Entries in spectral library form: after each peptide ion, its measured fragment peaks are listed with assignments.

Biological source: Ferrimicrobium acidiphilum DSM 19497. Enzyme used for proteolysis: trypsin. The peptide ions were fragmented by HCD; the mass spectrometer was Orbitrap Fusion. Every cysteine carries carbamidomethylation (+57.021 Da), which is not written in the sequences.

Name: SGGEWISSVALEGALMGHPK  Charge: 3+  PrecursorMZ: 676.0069
159.092: 12 imm W; 168.670: 11; 187.071: 17 internal-GE; 202.081: 16 b3; 244.166: 27 y2; 303.129: 12 a4; 331.125: 29 b4; 438.248: 29 y4
489.209: 19 a5; 517.199: 17 b5; 569.289: 27 y5; 630.299: 16 b6; 655.358: 16 y13^2+; 655.497: 16; 655.849: 18; 658.869: 14
682.375: 26 y6; 698.869: 100 y14^2+; 753.410: 16 y7; 755.411: 72 y15^2+; 810.432: 73 y8; 848.454: 44 y16^2+; 848.956: 65 y16^2+ M+1; 939.476: 64 y9
940.466: 28 b19^2+; 1052.560: 49 y10; 1123.593: 34 y11; 1396.726: 21 y14
ID confidence: 99%

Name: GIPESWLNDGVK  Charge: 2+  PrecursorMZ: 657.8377
120.080: 8; 121.599: 2; 121.663: 2; 123.331: 2; 130.049: 2; 136.075: 3; 143.117: 14 a2; 147.075: 4
147.112: 7 y1; 175.118: 5; 180.559: 3; 199.107: 16 internal-PE-28; 227.102: 25 internal-PE; 231.097: 13; 296.197: 12; 303.204: 8 y3
306.247: 3; 314.135: 6 internal-PES; 314.207: 6; 338.492: 3; 399.298: 3; 409.281: 6; 440.805: 4; 472.226: 3
508.255: 4; 532.272: 11 y5; 563.779: 13 y10-18^2+; 572.786: 100 y10^2+; 586.320: 7; 602.342: 4; 645.355: 18 y6; 772.348: 3
831.436: 13 y7; 842.364: 8; 908.450: 4; 918.469: 68 y8; 1015.493: 4; 1029.489: 4; 1047.510: 29 y9; 1096.527: 9
1144.564: 26 y10
ID confidence: 99%

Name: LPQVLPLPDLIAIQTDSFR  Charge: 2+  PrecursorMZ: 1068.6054
183.149: 3 a2; 211.143: 3 b2; 226.119: 7 internal-PQ; 228.133: 2 internal-QV; 325.187: 13 internal-PQV; 339.203: 8 b3; 409.219: 3 y3; 410.277: 9 a4
421.246: 2 b4-17; 438.272: 35 b4; 523.362: 15 a5; 534.326: 2 b5-17; 536.316: 1; 551.356: 18 b5; 595.345: 3; 618.280: 2
620.417: 2 a6; 621.310: 2; 648.412: 3 b6; 688.365: 3 y12^2+; 688.870: 3 y12^2+ M+1; 702.060: 1; 708.430: 2; 715.864: 2
733.500: 2 a7; 734.398: 2; 753.358: 3 y6; 761.497: 4 b7; 793.432: 2 y14^2+; 827.949: 3; 833.491: 2; 849.977: 2 y15^2+
850.474: 3 y15^2+ M+1; 866.437: 3 y7; 937.471: 5 y8; 945.484: 1; 948.484: 3; 968.538: 1; 984.051: 2; 1012.574: 2
1039.067: 2; 1039.562: 5; 1048.074: 6; 1050.558: 2 y9; 1061.076: 3; 1062.594: 4; 1073.557: 2; 1076.554: 3
1163.642: 6 y10; 1173.640: 2; 1190.658: 3; 1244.647: 3; 1305.684: 4; 1306.743: 1; 1375.722: 27 y12; 1404.749: 4
1488.799: 4 y13; 1517.836: 4; 1568.810: 2; 1585.859: 100 y14; 1654.900: 2; 1698.946: 16 y15; 1797.994: 4 y16; 1926.033: 2
ID confidence: 99%

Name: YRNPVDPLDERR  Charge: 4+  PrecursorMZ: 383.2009
136.075: 11 imm Y; 144.415: 2; 148.962: 2; 169.133: 4; 173.407: 9; 175.119: 6 y1; 183.148: 4 internal-PL-28; 186.395: 2
195.404: 2; 211.143: 3 internal-PL; 230.635: 12 y3^2+; 252.140: 8; 266.139: 4 b4^2+; 293.160: 6; 301.673: 15; 303.147: 4 b2-17
312.671: 2; 320.171: 5 b2; 326.171: 7 internal-DPL; 344.690: 4 y5^2+; 393.217: 100 y6^2+; 396.198: 3; 406.219: 6 a3; 434.215: 77 b3
442.215: 4 y7-17^2+; 450.248: 4; 450.730: 22 y7^2+; 460.264: 3 y3; 558.266: 7 y4-17; 575.284: 5 y4; 611.319: 3 internal-PLDER; 629.330: 5
671.349: 7 y5-17; 688.374: 3 y5; 1539.907: 3
ID confidence: 99%

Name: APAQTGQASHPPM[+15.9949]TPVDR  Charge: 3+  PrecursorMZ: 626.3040
152.056: 12; 169.097: 33 b2; 173.403: 22; 175.119: 16 y1; 198.636: 7; 222.124: 7 b3-18; 224.706: 7; 240.134: 14 b3
292.130: 16; 297.155: 20 internal-PAQ; 368.193: 21 b4; 432.734: 27 y8-64^2+; 457.254: 13; 464.732: 79 y8^2+; 466.228: 8 b10-18^2+; 469.241: 10 b5
475.225: 11 b10^2+; 480.732: 79; 486.266: 10 y4; 540.593: 10; 564.941: 9; 581.294: 14; 596.624: 13; 596.952: 22
597.284: 31; 599.301: 11; 599.626: 8; 601.331: 9; 602.625: 77 y17^3+; 602.960: 100 y17^3+ M+1; 604.970: 29 prec-64^3+; 605.306: 59 prec-64^3+ M+1
606.276: 11; 612.299: 12 y11^2+; 620.297: 22 prec-18^3+; 620.634: 37 prec-17^3+; 672.839: 11 y13-64^2+; 675.322: 12; 704.836: 53 y13^2+; 705.335: 63 y13^2+ M+1
723.362: 21 y14-64^2+; 755.361: 88 y14^2+; 755.860: 100 y14^2+ M+1; 787.391: 10 y15-64^2+; 810.381: 10 y15-18^2+; 810.875: 30 y15-17^2+; 811.377: 34 y15-17^2+ M+1; 819.382: 23 y15^2+
819.891: 38 y15^2+ M+1; 820.905: 10; 822.906: 25 y16-64^2+; 831.401: 22 y7; 846.397: 15 y16-17^2+; 851.896: 11 b17^2+; 854.906: 77 y16^2+; 864.452: 22 y8-64
879.417: 9; 896.460: 16; 897.450: 13; 928.454: 65 y8; 930.447: 15; 949.453: 34 b10; 960.457: 63; 1254.430: 9
ID confidence: 99%